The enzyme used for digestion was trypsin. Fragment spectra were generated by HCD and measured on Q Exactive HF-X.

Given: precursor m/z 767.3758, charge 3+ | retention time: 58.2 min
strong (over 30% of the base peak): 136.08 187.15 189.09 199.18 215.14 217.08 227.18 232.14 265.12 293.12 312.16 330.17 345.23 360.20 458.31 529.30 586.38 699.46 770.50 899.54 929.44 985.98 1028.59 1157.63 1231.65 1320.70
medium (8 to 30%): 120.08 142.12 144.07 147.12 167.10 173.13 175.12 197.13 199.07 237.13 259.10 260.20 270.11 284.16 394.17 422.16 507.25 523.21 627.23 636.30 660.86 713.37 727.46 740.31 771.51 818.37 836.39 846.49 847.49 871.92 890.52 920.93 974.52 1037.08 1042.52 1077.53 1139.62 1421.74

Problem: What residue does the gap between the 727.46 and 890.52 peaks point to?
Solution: The gap is 163.06, which matches tyrosine (Y), residue mass 163.06.

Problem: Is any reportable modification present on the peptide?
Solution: Yes, as follows: carbamidomethylation on H9.

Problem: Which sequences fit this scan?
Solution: DTLLDAMDH[Carbamidomethyl]PEDYPQLTIR
How sure: probable, 90%

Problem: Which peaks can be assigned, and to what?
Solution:
* 136.08 = imm Y
* 175.12 = y1
* 189.09 = a2
* 199.07 = b2-H2O
* 217.08 = b2
* 312.16 = b3-H2O
* 330.17 = b3
* 713.37 = y11^2
* 727.46 = y6
* 871.92 = y14^2
* 890.52 = y7
* 920.93 = y15-NH3^2
* 929.44 = y15^2
* 985.98 = y16^2
* 1042.52 = y17^2
* 1231.65 = y10

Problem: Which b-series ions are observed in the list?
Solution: b2 and b3.

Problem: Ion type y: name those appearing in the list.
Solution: y1, y6, y7, y10, y11, y14, y15, y16 and y17.

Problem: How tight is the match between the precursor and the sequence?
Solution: Error +11.5 ppm vs. calculated m/z 767.3670.